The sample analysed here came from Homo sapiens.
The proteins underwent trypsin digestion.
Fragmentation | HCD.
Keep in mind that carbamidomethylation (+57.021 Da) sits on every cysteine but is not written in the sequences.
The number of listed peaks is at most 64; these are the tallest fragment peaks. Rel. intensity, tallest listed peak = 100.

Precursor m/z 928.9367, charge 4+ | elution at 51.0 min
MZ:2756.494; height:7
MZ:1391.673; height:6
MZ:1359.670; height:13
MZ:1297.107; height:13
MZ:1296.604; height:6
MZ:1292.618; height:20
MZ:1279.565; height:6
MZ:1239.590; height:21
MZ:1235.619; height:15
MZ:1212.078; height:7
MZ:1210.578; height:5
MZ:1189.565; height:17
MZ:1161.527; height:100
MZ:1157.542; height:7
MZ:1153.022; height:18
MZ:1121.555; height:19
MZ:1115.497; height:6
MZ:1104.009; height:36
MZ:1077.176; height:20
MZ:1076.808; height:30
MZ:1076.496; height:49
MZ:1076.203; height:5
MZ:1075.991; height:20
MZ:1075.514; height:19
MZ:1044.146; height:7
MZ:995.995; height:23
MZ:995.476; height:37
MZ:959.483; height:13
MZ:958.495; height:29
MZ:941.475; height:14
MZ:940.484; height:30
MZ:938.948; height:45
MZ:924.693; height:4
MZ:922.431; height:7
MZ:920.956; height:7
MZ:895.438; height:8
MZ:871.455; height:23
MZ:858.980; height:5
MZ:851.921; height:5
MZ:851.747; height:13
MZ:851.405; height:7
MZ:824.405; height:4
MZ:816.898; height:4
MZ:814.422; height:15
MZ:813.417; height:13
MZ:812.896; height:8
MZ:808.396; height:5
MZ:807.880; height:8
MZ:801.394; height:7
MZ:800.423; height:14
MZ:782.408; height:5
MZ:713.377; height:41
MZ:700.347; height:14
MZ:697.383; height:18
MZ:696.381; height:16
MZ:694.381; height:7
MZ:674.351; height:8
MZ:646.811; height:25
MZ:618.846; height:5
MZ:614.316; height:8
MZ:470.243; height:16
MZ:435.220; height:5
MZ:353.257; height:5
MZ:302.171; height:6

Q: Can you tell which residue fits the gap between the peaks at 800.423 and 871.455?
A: It works out to 71.032, which fits alanine (A) (residue mass 71.037).

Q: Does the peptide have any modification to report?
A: No reportable modification.

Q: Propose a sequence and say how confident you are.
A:
1) KEVQEVSASYNGVDGCLSSTLEHQVASHHQSSNK	99%

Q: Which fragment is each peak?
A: 302.171 (internal STL) | 435.220 (y4) | 614.316 (b5) | 646.811 (b12²⁺) | 700.347 (y6) | 713.377 (b6) | 782.408 (b7-H2O) | 800.423 (b7) | 801.394 (y14²⁺) | 851.921 (y15²⁺) | 871.455 (b8) | 895.438 (y16²⁺) | 924.693 (prec-NH3⁴⁺) | 938.948 (y17²⁺) | 940.484 (b9-H2O) | 941.475 (b9-NH3) | 958.495 (b9) | 995.476 (y9) | 1075.514 (y19²⁺) | 1076.808 (y30³⁺) | 1104.009 (y20²⁺) | 1121.555 (b10) | 1153.022 (y21-NH3²⁺) | 1161.527 (y21²⁺) | 1189.565 (b33³⁺) | 1235.619 (b11) | 1239.590 (y23²⁺) | 1292.618 (b12) | 1296.604 (y24²⁺) | 1297.107 (y24²⁺ iso1) | 1359.670 (y12) | 1391.673 (b13)

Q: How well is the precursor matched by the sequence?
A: The m/z calculates to 928.9369, so the error is -0.2 ppm.

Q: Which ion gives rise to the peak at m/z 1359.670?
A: m/z 1359.670 corresponds to y12, i.e. the last 12 residues (HQVASHHQSSNK), charge 1+.

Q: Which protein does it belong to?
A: E3 SUMO-protein ligase PIAS1 (PIAS1, O75925), residues 420 to 453.